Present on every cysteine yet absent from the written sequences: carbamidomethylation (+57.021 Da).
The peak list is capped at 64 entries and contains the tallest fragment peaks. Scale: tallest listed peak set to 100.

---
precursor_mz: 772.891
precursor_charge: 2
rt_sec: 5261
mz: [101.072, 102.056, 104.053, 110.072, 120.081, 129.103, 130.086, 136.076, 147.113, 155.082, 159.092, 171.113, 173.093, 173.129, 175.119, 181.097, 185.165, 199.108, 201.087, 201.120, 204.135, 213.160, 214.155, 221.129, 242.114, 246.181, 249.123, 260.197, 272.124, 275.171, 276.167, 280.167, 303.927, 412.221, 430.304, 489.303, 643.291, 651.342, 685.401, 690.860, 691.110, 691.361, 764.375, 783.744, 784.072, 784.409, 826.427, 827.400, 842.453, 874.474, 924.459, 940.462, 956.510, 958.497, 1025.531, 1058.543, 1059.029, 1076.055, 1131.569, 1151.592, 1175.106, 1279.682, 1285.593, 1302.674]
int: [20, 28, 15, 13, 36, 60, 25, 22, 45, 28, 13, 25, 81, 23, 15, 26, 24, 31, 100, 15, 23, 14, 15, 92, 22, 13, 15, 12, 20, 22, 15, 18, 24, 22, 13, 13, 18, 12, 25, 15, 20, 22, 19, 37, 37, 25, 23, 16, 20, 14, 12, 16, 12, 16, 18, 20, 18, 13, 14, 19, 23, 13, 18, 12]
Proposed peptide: RSSYFWLCNALK
Conf.: 90%
Mods: only the fixed ones; Molecular formula: C71H105N19O18S; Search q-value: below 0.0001; From protein: Glutamine--tRNA ligase (Qars1, Q8BML9); Location: 464-475; Taxon: Mus musculus; Residues whose order the peaks leave open: R1-W6, C8-A10
Ion assignments: 120.081 imm. F | 129.103 y1-H2O | 130.086 y1-NH3 | 136.076 imm. Y | 147.113 y1 | 159.092 imm. W | 260.197 y2 | 643.291 b10++ | 764.375 parent-NH3++ | 827.400 b6 | 940.462 b7 | 1285.593 b10
Likely also present: AEAETMYQIKYEELQTLAGK/3 at m/z 772.72, with 201.087 b2 | 204.135 y2 | 272.124 b3 | 275.171 y3 | 489.303 y5 | 1151.592 y10

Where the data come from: Taxon: Mus musculus. For digestion, trypsin was used. Precursors were fragmented using HCD; instrument: Q Exactive HF-X.